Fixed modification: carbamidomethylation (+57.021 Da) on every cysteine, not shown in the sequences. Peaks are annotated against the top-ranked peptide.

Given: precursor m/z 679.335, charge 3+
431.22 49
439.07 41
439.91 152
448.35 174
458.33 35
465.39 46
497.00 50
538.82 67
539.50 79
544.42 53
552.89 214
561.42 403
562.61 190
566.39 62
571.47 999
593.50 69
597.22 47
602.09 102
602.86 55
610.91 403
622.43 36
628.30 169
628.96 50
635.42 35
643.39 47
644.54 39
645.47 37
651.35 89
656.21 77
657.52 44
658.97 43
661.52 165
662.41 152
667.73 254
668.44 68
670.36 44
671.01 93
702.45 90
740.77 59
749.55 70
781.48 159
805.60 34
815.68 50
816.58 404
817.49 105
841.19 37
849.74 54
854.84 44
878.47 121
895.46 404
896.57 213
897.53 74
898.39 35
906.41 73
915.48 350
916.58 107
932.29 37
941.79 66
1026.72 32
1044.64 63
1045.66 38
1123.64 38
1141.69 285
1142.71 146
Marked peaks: {"y5": 539.50, "y6 +Y": 702.45, "y7 +N": 816.58, "y8 +V": 915.48, "y8^2": 458.33, "y9 +E": 1044.64, "y10 +P": 1141.69, "y10^2": 571.47, "y11^2 +N": 628.30, "b5": 465.39, "b6 +T": 566.39, "b8 +SQ": 781.48, "b9 +N": 895.46, "b11^2 +PE": 561.42, "b12^2 +V": 610.91, "b13^2 +N": 667.73, "b14^2 +Y": 749.55, "y10-H2O": 1123.64, "b9-NH3": 878.47, "b12-H2O^2": 602.09, "b9^2 or b5-NH3": 448.35, "y7 M+1": 817.49, "b9 M+1": 896.57, "y8 M+1": 916.58, "y9 M+1": 1045.66, "y10 M+1": 1142.71}
Candidate sequences: {"GGNHVTSQNPEVNYEALAK(+8.01)": 0.99}
Matched intensity: 67% | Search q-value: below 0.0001 | From protein: Chaperone protein ClpB (clpB, Q99VB5) | Protein's organism: Staphylococcus aureus | Precursor neutral mass: 2034.983 Da

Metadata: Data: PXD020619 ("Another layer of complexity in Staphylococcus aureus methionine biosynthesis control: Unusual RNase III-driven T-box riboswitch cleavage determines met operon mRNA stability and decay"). This sample is of Staphylococcus aureus subsp. aureus str. Newman origin. Enzyme used for proteolysis: trypsin. Ion dissociation was performed by CID. Fragment masses are of low resolution, good to about 0.5 m/z.